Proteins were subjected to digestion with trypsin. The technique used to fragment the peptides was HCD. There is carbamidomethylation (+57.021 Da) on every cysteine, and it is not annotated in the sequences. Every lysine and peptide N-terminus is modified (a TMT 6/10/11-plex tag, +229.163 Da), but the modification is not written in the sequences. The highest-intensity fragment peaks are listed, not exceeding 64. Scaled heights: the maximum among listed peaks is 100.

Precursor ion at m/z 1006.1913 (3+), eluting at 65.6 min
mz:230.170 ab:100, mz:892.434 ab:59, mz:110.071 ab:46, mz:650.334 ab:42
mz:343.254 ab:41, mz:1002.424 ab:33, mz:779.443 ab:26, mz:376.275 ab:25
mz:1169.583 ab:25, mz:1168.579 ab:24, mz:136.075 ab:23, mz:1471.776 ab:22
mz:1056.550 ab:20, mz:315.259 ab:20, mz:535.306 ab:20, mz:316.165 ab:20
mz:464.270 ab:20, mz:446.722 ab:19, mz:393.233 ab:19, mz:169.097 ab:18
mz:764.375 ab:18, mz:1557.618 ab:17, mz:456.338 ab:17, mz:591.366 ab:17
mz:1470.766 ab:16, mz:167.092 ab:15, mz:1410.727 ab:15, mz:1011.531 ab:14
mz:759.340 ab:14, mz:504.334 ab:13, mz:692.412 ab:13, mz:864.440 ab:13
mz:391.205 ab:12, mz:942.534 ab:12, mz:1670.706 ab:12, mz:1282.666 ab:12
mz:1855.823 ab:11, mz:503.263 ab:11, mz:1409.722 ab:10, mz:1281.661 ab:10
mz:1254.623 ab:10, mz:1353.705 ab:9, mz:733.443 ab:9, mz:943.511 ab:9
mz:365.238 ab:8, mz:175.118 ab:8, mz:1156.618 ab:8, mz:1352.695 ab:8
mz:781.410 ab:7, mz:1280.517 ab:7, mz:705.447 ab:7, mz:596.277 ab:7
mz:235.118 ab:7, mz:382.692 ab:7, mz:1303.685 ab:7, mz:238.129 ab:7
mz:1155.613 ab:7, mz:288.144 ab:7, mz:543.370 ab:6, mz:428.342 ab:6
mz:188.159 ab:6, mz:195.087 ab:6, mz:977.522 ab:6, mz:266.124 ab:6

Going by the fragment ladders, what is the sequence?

The 3+ precursor ion, m/z 1006.1913, has neutral mass 3015.552 Da.

y-ion ladder, read starting at the C-terminus, from H2O plus a proton (19.018):
y1 376.275: +357.257 = K(+229.16)
y2 504.334: +128.059 = Q
y3 591.366: +87.032 = S
y4 692.412: +101.046 = T
y5 779.443: +87.031 = S
y7 1056.550: +277.107 = a gap that could be N + Y
y8 1155.613: +99.063 = V
y ion 1470.766: +315.153 = a gap, not read here
How far from the last y ion to MH+? 1545.79 = a gap, not read here

Stepping through the b ions from the N-terminus, beginning from a proton (1.007):
b1 393.233: +392.226 = Y with the terminal +229.16
b2 464.270: +71.037 = A
b3 535.306: +71.036 = A
b4 650.334: +115.028 = D
b5 764.375: +114.041 = N
b6 892.434: +128.059 = Q
b8 1168.579: +276.145 = a gap that could be L/I + Y
b9 1281.661: +113.082 = L/I
b10 1352.695: +71.034 = A
b11 1409.722: +57.027 = G

b 1409.722 plus y 1470.766 differs from the neutral mass plus two protons by 137.08 = H

Combined: YAADNQ{276.145}LAGH{315.153}V{277.107}STSQK. These steps give only the mass of each gap. Each L may be isoleucine.

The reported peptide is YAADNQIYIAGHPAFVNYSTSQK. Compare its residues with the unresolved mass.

IY accounts for the 276.145 gap (calc. 276.147).
PAF accounts for the 315.153 gap (calc. 315.158).
NY accounts for the 277.107 gap (calc. 277.106).
Its calculated mass is 3015.550 Da, and the precursor gives 3015.552.

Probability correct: 99%
Fragment annotation: 376.275 -> y(1); 504.334 -> y(2); 591.366 -> y(3); 692.412 -> y(4); 779.443 -> y(5); 1056.550 -> y(7); 1155.613 -> y(8); 1470.766 -> y(11); 393.233 -> b(1); 464.270 -> b(2); 535.306 -> b(3); 650.334 -> b(4); 764.375 -> b(5); 892.434 -> b(6); 1168.579 -> b(8); 1281.661 -> b(9); 1352.695 -> b(10); 1409.722 -> b(11); 365.238 -> a(1); 864.440 -> a(6); 167.092 -> internal GH-CO; 169.097 -> internal PA; 195.087 -> internal GH; 235.118 -> internal HP; 266.124 -> internal AGH; 316.165 -> internal PAF; 110.071 -> imm H; 136.075 -> imm Y; 230.170 -> tag ion; 1156.618 -> y(8) 13C; 1169.583 -> b(8) 13C; 1282.666 -> b(9) 13C; 1353.705 -> b(10) 13C; 1410.727 -> b(11) 13C; 1471.776 -> y(11) 13C